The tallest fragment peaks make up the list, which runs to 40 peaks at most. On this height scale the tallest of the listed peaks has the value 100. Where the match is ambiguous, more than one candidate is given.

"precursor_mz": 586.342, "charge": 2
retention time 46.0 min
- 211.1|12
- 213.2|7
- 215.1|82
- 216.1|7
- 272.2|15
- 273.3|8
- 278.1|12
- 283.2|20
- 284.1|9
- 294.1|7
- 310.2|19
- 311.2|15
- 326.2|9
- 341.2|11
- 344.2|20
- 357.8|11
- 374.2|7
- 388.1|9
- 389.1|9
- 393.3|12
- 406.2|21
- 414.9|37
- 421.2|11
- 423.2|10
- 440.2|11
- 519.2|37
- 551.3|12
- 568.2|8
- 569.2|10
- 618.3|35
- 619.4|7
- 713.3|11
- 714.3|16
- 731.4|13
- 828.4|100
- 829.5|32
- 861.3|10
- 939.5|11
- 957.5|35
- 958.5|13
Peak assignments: y7 (828.4) | b2 (215.1) | y4 (519.2) | y7^2 (414.9) | y5 (618.3) | y8 (957.5) | y7 iso1 (829.5) | y3 (406.2) | b3 (344.2) | y6-NH3 (714.3) | y8 iso1 (958.5) | y6 (731.4) | y2 (278.1) | y8-H2O (939.5) | b4-H2O (423.2) | y3-NH3 (389.1) | b3-H2O (326.2) | y3-H2O (388.1) | y5 iso1 (619.4)
Matches:
  TLEPIVLQMK [0.99]
Mods: none
Chemical formula: C53H94N12O15S
Theoretical neutral mass: 1170.6682 Da
Cleavages seen: 7 of 9
From protein: Uncharacterized HTH-type transcriptional regulator YybR (yybR, P37486)
Position in protein: 92-101
Organism: Bacillus subtilis
Order taken from the database: T1-L2, M9-K10

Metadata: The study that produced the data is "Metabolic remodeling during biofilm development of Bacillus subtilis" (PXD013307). The sample derives from Bacillus subtilis subsp. subtilis NCIB 3610 = ATCC 6051 = DSM 10. Recorded for this sample: strain: NCIB 3610; material: pellicle biofilm cells; time: 28 h. Proteolysis: trypsin. Fragmentation: HCD. Fragment m/z values are accurate only to about 0.5.